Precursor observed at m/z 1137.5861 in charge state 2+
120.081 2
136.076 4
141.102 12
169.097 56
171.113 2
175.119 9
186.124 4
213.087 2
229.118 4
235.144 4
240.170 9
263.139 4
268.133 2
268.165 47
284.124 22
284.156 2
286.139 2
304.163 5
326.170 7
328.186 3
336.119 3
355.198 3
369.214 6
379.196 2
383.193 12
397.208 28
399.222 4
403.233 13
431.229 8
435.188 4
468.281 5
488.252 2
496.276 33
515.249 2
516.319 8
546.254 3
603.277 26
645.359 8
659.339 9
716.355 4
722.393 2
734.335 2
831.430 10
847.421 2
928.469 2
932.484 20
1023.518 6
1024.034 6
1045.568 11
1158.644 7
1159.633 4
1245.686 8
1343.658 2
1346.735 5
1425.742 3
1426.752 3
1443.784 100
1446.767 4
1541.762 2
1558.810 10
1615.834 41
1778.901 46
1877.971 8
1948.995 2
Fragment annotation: 175.119 [y1] | 304.163 [y2] | 403.233 [y3] | 516.319 [y4] | 645.359 [y5] | 831.430 [y6] | 932.484 [y7] | 1045.568 [y8] | 1158.644 [y9] | 1245.686 [y10] | 1346.735 [y11] | 1443.784 [y12] | 722.393 [y12^2] | 1558.810 [y13] | 1615.834 [y14] | 1778.901 [y15] | 1877.971 [y16] | 1948.995 [y17] | 1023.518 [y18^2] | 229.118 [b2] | 326.170 [b3] | 397.208 [b4] | 496.276 [b5] | 659.339 [b6] | 716.355 [b7] | 1426.752 [y12-NH3] | 1541.762 [y13-NH3] | 379.196 [b4-H2O] | 1425.742 [b14-H2O] | 369.214 [a4] | 468.281 [a5] | 141.102 [internal PA-CO] | 169.097 [internal PA] | 171.113 [internal AV] | 213.087 [internal DP] | 235.144 [internal VY-CO] | 263.139 [internal VY] | 268.165 [internal PAV] | 284.124 [internal DPA] | 286.139 [internal PTS] | 336.119 [internal YGD] | 383.193 [internal DPAV] | 399.222 [internal PTSL] | 431.229 [internal PAVY] | 435.188 [internal VYGD] | 488.252 [internal PAVYG] | 603.277 [internal PAVYGD] | 136.076 [imm. Y]
Interpretation: LDPAVYGDPTSLITWEIVER 99%
Modified residues: none | Theoretical neutral mass: 2273.1580 Da | Precursor neutral mass: 2273.158 Da | Residues the ladder does not order: L1-D2

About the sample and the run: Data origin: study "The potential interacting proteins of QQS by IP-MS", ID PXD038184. The sample analysed here came from Arabidopsis thaliana. The sample: material: anthers; time: flower stage 12-15; extract: immunoprecipitate. Proteins were subjected to digestion with trypsin. The instrument in this experiment was LTQ; ions were fragmented by HCD.